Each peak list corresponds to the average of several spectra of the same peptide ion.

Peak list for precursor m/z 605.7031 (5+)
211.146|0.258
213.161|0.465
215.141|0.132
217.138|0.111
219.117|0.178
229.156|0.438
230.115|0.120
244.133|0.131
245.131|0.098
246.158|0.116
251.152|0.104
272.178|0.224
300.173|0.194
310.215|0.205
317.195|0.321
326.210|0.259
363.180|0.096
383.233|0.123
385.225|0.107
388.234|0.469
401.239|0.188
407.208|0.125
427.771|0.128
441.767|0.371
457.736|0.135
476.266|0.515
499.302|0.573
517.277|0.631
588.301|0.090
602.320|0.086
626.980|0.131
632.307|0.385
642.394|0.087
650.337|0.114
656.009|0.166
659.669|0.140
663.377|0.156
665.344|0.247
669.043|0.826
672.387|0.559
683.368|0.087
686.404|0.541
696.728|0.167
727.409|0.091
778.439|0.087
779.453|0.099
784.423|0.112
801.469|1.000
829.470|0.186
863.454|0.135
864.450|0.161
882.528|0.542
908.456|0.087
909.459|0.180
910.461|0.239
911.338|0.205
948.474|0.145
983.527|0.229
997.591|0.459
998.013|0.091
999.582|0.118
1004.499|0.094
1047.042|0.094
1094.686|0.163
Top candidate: FQNRRPDYIKEFWNVVNWDEAAAR (0.90)
Chemical formula: C138H198N40O38; Calculated monoisotopic mass: 3023.4791 Da; Backbone bonds with an ion: 8 of 23
Matched peaks: y5 517.277 | y4 388.234 | y6 632.307 | y3 317.195 | b15^3 665.344 | y3-NH3 300.173 | b7^2 457.736 | y2 246.158 | b16^2 1047.042

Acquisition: The specimen is from Escherichia coli. Fragment ions were generated by HCD.